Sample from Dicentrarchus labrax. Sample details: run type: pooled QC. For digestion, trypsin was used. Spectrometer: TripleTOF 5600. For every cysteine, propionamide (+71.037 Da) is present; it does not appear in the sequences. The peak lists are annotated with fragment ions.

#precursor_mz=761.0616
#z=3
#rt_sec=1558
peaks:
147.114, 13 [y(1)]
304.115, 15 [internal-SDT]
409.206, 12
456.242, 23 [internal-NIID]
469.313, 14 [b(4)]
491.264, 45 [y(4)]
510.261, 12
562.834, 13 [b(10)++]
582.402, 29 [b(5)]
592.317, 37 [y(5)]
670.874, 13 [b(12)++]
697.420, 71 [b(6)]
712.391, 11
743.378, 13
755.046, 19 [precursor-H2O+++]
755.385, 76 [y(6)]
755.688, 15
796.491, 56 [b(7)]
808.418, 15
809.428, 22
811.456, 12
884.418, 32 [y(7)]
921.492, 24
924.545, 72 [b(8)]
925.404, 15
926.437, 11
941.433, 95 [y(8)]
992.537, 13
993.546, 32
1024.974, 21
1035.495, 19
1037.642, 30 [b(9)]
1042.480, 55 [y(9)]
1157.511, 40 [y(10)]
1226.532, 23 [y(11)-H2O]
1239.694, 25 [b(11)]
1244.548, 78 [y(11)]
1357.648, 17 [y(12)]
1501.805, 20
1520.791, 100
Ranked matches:
#1 KLNIIDVQLSDTGEYTCVAK, probability 0.99
Modifications: only the fixed ones | Chemical formula: C99H165N25O34S | Error: -1.8 ppm | Matched intensity: 71% | Bonds covered: 14 of 19 | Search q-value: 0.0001